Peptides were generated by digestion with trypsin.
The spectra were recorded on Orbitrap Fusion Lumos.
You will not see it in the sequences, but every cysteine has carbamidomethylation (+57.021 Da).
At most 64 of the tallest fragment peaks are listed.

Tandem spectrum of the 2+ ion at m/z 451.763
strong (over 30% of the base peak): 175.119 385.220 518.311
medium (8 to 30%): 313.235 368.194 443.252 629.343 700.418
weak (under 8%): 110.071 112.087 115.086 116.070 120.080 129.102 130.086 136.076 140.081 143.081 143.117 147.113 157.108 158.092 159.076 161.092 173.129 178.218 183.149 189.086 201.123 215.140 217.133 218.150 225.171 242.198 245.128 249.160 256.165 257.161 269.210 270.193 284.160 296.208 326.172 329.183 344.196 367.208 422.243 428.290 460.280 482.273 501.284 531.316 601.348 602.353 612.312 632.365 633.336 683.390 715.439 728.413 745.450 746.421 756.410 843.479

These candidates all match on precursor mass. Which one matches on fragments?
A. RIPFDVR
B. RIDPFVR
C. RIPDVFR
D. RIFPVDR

Select B (RIDPFVR). b and y ions with a match: 6 for A, 9 for B, 6 for C and 5 for D.

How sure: high
Ion assignments: 112.087: immonium R-NH3; 120.080: immonium F; 157.108: y1-H2O; 158.092: y1-NH3; 175.119: y1; 217.133: PF-CO internal; 242.198: a2; 245.128: PF internal; 257.161: y2-NH3; 270.193: b2; 326.172: IDP internal; 344.196: PFV internal; 367.208: b3-H2O; 368.194: b3-NH3; 385.220: b3; 443.252: precursor-NH3++; 482.273: b4; 501.284: y4-NH3; 518.311: y4; 601.348: a5; 612.312: b5-NH3; 629.343: b5; 633.336: y5; 700.418: a6; 728.413: b6; 746.421: y6